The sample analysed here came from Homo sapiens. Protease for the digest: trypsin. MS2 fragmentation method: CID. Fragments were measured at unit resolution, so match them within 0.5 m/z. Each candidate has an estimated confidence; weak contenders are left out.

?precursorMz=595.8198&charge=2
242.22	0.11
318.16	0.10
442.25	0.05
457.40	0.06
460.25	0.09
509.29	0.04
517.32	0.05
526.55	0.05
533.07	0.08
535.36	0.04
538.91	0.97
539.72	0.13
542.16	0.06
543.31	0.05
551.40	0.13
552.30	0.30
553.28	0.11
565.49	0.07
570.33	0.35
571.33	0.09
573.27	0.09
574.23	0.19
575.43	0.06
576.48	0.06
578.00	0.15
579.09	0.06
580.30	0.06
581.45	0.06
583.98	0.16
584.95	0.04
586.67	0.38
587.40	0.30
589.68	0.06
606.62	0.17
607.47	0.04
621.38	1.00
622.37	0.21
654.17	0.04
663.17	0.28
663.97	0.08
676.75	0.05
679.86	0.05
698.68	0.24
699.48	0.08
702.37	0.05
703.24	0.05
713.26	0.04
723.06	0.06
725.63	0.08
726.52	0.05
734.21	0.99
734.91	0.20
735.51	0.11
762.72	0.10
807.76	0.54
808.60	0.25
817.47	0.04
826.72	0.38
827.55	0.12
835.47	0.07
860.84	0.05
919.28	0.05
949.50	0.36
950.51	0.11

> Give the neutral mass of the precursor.
Multiplying (m/z − 1.00728) by 2 gives a neutral mass of 1189.625 Da.

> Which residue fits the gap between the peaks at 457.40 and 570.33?
Observed 112.93, residue mass 113.08, matched to leucine or isoleucine (L/I).

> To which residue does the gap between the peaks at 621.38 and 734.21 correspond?
That is a gap of 112.83, so it matches leucine or isoleucine (L/I) (residue mass 113.08).

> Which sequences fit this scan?
LQNTIPWYR (prob. 99%)

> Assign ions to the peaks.
b2 at 242.22 | b4 at 457.40 | b5-H2O at 552.30 | b5 at 570.33 | b5 isotope at 571.33 | precursor-H2O 2+ at 586.67 | y4 at 621.38 | y4 isotope at 622.37 | y5 at 734.21 | y6-H2O at 817.47 | y7 at 949.50 | y7 isotope at 950.51

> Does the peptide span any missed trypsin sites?
No site was missed.

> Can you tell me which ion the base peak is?
Peak at m/z 621.38, assigned y4: the last 4 residues (PWYR), charge 1+.

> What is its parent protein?
IgGFc-binding protein (FCGBP, Q9Y6R7), residues 5268 to 5276.

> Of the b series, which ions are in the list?
b2, b4 and b5.